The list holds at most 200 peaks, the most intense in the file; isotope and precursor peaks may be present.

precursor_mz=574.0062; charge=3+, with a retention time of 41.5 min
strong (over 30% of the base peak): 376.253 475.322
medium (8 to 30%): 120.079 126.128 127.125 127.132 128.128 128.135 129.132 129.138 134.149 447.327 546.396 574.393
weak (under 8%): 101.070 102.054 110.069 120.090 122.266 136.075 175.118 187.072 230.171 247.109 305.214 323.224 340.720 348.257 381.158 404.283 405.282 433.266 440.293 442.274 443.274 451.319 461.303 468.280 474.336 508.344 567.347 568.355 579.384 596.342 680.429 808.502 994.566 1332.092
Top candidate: (+304.21)-YVLQGEFAGK(+304.21) (prob. 0.90)
PTMs: a TMTpro tag on the N-terminus and a TMTpro tag on K10
Elemental formula: C68[13C]14H128N14[15N]4O21
Mass error: +6.7 ppm
From protein: Cadherin-5 (Cdh5, P55284)
Observed mass: 1718.997 Da
Residues the ladder does not order: G5-E6
Ion assignments: 126.13 -> reporter | 127.13 -> reporter | 134.15 -> reporter | 129.13 -> reporter | 129.14 -> reporter | 128.14 -> reporter | 128.13 -> reporter | 127.13 -> reporter | 120.08 -> imm(F) | 567.35 -> b(2)+ | 508.34 -> y(2)+ | 305.21 -> cleaved tag | 680.43 -> b(3)+ | 468.28 -> b(1)+ | 579.38 -> y(3)+ | 451.32 -> y(1)+ | 568.36 -> b(2)+ 13C | 136.08 -> imm(Y) | 994.57 -> b(6)+ | 440.29 -> a(1)+ | 808.50 -> b(4)+

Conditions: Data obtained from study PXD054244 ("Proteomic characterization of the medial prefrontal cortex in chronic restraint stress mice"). Derived from Mus musculus. The sample: material: medial prefrontal cortex. The protease used was trypsin. MS used: Orbitrap Fusion Lumos.